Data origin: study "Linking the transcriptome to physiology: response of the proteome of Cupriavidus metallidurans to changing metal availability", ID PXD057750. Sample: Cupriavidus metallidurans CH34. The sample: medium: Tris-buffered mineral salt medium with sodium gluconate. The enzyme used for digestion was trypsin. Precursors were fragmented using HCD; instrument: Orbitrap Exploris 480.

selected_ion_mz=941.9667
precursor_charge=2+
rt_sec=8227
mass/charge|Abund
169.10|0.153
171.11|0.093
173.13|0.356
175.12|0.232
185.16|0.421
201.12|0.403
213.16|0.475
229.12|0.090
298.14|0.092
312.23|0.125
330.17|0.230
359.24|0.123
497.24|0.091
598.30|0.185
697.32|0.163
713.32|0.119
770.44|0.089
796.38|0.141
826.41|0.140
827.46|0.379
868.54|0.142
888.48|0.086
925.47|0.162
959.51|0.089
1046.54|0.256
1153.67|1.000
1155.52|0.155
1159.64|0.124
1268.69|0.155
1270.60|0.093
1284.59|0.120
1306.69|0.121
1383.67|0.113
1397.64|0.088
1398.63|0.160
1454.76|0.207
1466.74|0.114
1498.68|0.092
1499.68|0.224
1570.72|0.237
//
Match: SESLC[Carbamidomethyl]FLSATELADAIR [very likely, 85%]
Mods: carbamidomethylation on C5
Chemical formula: C80H131N21O29S
Monoisotopic mass: 1881.9142 Da
Error: +2.5 ppm
Matched intensity: 15%
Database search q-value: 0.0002
Organism: Cupriavidus metallidurans
Observed mass: 1881.919 Da
Residues whose order the peaks leave open: S1-L4, T10-D14, A15-I16
Ion assignments: 1046.54 -> y(10); 175.12 -> y(1); 1159.64 -> y(11); 359.24 -> y(3); 1306.69 -> y(12); 1466.74 -> y(13); 959.51 -> y(9); 888.48 -> y(8)
Likely interfering peptide: TVEVDADPSTPLLWALR (2+), giving 201.12 -> b(2); 330.17 -> b(3); 868.54 -> y(7); 1153.67 -> y(10); 1454.76 -> y(13)